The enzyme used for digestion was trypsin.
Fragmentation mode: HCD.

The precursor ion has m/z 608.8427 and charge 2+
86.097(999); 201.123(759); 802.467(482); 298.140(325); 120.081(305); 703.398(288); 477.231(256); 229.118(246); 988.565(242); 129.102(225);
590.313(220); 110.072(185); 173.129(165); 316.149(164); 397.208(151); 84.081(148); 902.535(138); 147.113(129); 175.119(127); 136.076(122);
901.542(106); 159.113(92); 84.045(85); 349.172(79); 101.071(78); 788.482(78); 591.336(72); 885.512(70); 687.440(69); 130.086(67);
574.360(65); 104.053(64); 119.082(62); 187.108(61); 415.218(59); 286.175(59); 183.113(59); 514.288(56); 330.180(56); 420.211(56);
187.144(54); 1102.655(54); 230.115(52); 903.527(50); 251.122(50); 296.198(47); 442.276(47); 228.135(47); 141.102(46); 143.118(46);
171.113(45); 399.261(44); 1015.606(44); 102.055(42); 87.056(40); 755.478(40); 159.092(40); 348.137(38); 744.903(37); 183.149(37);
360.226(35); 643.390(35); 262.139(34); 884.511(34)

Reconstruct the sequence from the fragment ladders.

The precursor m/z of 608.8427 at charge 2+ translates to a neutral mass of 1215.671 Da.

y series, read from the C-terminus, beginning at water plus a proton (19.018):
y1 147.113: +128.095 = K
y2 262.139: +115.026 = D
y3 349.172: +87.033 = S
y4 420.211: +71.039 = A
y5 477.231: +57.020 = G
y6 590.313: +113.082 = L/I
y7 703.398: +113.085 = L/I
y8 802.467: +99.069 = V
y9 901.542: +99.075 = V
y10 988.565: +87.023 = S
Step from the last y ion to MH+: 228.11 = possibly D + L/I, or E + V, or M + P

Series: b; read from: N-terminus; start: a proton (1.007):
b2 229.118: +228.111 = possibly D + L/I, or E + V, or M + P
b3 316.149: +87.031 = S
b4 415.218: +99.069 = V
b5 514.288: +99.070 = V

The steps fix <228.111>SVVLLGASDK, where a mass stands for residues that they leave open. Any L could be I.

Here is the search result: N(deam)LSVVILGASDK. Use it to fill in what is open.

228.111 Da is N(deam)L, whose residues add up to 228.111.
The peptide's calculated mass is 1215.671 Da.

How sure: firm
What each peak is:
| m/z | ion |
|---|---|
| 86.097 | imm. L/I |
| 201.123 | a2 |
| 802.467 | y8 |
| 298.140 | b3-H2O |
| 703.398 | y7 |
| 477.231 | y5 |
| 229.118 | b2 |
| 988.565 | y10 |
| 129.102 | y1-H2O |
| 590.313 | y6 |
| 316.149 | b3 |
| 397.208 | b4-H2O |
| 84.081 | imm. K-NH3 |
| 147.113 | y1 |
| 901.542 | y9 |
| 159.113 | int. SV-CO |
| 349.172 | y3 |
| 130.086 | y1-NH3 |
| 187.108 | int. SV |
| 415.218 | b4 |
| 286.175 | int. SVV |
| 514.288 | b5 |
| 420.211 | y4 |
| 143.118 | int. LG-CO |
| 171.113 | int. LG |
| 399.261 | int. LSVV |
| 262.139 | y2 |
| 884.511 | y9-NH3 |